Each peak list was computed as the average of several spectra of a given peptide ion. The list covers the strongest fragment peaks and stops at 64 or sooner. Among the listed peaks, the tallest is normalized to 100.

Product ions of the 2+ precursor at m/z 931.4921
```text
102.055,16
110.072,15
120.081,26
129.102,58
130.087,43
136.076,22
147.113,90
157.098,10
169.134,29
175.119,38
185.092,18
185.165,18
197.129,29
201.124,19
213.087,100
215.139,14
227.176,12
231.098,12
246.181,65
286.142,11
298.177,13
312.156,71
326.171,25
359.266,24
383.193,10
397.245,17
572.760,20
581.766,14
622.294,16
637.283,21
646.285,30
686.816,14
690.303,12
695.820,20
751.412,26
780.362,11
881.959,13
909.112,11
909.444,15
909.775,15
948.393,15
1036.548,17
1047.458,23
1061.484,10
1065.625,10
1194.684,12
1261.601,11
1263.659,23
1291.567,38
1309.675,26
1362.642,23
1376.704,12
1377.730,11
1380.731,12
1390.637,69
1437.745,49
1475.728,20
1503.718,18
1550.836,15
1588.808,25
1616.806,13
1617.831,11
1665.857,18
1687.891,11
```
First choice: VPDIGADEVEITEILVK plus a sodium ion in place of a proton (+21.982 Da), site not determined (prob. 0.99)
Interpreted peaks: 102.055 = imm E, 129.102 = y1-18, 130.087 = y1-17, 147.113 = y1, 169.134 = a2, 185.092 = int. PD-28, 197.129 = b2, 213.087 = int. PD, 215.139 = int. IT, 227.176 = int. IL, 231.098 = int. TE, 246.181 = y2, 286.142 = int. DIG, 312.156 = b3, 326.171 = int. PDI, 359.266 = y3, 383.193 = int. PDIG, 881.959 = y16^2+, 1047.458 = b10, 1065.625 = y9, 1261.601 = b12, 1362.642 = a13, 1380.731 = y12, 1390.637 = b13, 1437.745 = y13, 1475.728 = a14, 1503.718 = b14, 1550.836 = y14, 1588.808 = a15, 1616.806 = b15, 1617.831 = b15 13C, 1665.857 = y15

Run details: Organism(s): Escherichia coli. Ion dissociation was performed by HCD.